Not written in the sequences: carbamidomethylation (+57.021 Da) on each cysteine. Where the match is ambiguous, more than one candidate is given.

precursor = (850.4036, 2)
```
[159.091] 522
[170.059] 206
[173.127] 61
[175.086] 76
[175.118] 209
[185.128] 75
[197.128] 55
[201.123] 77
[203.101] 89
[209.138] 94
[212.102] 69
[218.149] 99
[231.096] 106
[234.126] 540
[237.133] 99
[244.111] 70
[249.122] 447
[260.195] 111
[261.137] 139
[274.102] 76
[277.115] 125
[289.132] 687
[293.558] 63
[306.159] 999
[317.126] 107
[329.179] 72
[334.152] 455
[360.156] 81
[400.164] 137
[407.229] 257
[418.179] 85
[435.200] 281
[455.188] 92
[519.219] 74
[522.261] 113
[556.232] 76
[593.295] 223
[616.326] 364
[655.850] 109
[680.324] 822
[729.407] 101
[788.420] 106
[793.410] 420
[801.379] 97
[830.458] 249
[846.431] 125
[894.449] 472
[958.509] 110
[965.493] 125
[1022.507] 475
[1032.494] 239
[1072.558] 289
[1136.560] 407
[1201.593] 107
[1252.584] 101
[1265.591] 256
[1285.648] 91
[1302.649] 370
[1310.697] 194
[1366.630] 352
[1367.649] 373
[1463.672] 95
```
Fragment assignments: 260.195 [y2 +IK], 407.229 [y3 +M(+15.99)], 522.261 [y4 +D], 593.295 [y5 +A], 680.324 [y6 +S], 793.410 [y7 +I], 894.449 [y8 +T], 965.493 [y9 +A], 1022.507 [y10 +G], 1136.560 [y11 +N], 1265.591 [y12 +E], 1366.630 [y13 +T], 334.152 [b2 +WF], 435.200 [b3 +T], 616.326 [y6-64], 729.407 [y7-64], 830.458 [y8-64], 958.509 [y10-64], 1072.558 [y11-64], 1201.593 [y12-64], 1302.649 [y13-64], 306.159 [a2], 173.127 [IS-28 internal], 201.123 [IS internal], 203.101 [TE-28 internal], 231.096 [TE internal], 249.122 [FT internal], 274.102 [SAD internal], 159.091 [imm W]
Proposed peptides:
1) WFTENGATISADM(+15.99)IK (confidence 0.99)
Modifications: oxidation on M13
Formula: C75H114N18O25S
Monoisotopic mass: 1698.7923 Da
Error: +0.2 ppm

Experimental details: Protease used: trypsin. Which instrument? Q Exactive.